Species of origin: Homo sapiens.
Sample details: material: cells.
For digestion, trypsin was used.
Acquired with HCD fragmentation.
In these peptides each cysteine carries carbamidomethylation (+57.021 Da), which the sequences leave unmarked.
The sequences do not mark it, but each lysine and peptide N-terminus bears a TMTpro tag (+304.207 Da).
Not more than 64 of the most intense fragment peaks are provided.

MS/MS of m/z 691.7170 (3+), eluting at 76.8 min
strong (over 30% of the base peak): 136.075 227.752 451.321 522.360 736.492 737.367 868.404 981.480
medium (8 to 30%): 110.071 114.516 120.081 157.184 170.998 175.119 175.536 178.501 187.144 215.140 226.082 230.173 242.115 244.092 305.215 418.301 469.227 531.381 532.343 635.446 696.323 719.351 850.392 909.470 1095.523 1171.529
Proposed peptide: DESTMINEITLAK
Match probability: 0.99
Calculated monoisotopic mass: 2072.1321 Da; Backbone bonds with an ion: 8 of 12; From protein: Protein PRR14L (PRR14L, Q5THK1); Protein's organism: Homo sapiens; Precursor neutral mass: 2072.129 Da; Order taken from the database: D1-T4, E8-I9
Fragment annotation:
187.144 → int(IT-CO)
215.140 → int(IT)
226.082 → int(NE-H2O)
244.092 → int(NE)
305.215 → intact tag
451.321 → y1
522.360 → y2
635.446 → y3
719.351 → b4-H2O
736.492 → y4
737.367 → b4
850.392 → b5-H2O
868.404 → b5
981.480 → b6
1095.523 → b7